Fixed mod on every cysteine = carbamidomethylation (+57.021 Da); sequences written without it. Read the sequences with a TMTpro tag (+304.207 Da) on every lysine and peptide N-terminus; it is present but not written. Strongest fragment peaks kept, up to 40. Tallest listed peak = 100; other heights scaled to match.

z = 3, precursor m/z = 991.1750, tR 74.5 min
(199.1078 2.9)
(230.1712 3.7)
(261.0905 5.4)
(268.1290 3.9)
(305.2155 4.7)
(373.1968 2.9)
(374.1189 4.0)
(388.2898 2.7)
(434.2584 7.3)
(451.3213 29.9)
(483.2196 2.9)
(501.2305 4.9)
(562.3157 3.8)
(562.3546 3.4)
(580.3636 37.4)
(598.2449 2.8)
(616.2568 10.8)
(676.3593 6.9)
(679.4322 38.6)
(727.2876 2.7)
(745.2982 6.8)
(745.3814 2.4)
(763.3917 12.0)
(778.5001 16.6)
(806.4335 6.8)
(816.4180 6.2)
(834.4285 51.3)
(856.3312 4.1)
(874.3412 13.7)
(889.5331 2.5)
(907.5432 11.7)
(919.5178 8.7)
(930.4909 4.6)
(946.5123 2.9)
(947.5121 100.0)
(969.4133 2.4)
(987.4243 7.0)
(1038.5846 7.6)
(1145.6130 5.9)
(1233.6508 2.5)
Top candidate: EQNSALPTSSQDEELMEVVEK [0.99]
Chemical formula: C113[13C]14H209N27[15N]4O47S
Calculated mass: 2970.4989 Da
Precursor mass error: +1.4 ppm
Explained intensity: 87%
Bonds covered: 13 of 20
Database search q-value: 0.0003
Source protein: Serine/arginine repetitive matrix protein 2 (SRRM2, Q9UQ35)
Residues whose order the peaks leave open: P7-T8, S9-L15
Assigned peaks:
y1 451.3213
y2 580.3636
y3 679.4322
y4 778.5001
y5 907.5432
y6 1038.5846
b1 434.2584
b2 562.3157
b3 676.3593
b4 763.3917
b5 834.4285
b6 947.5121
b8 1145.6130
y2-18 562.3546
y5-18 889.5331
b4-18 745.3814
b5-18 816.4180
b6-17 930.4909
a5 806.4335
a6 919.5178
int PT 199.1078
int ME 261.0905
int DEE 374.1189
int PTSSQ 501.2305
int PTSSQD 616.2568
cleaved tag 305.2155

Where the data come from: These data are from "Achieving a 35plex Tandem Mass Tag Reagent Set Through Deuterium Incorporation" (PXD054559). The biological material was derived from Homo sapiens. Conditions of this sample: material: cells. The enzyme used for digestion was trypsin. Fragmented using HCD.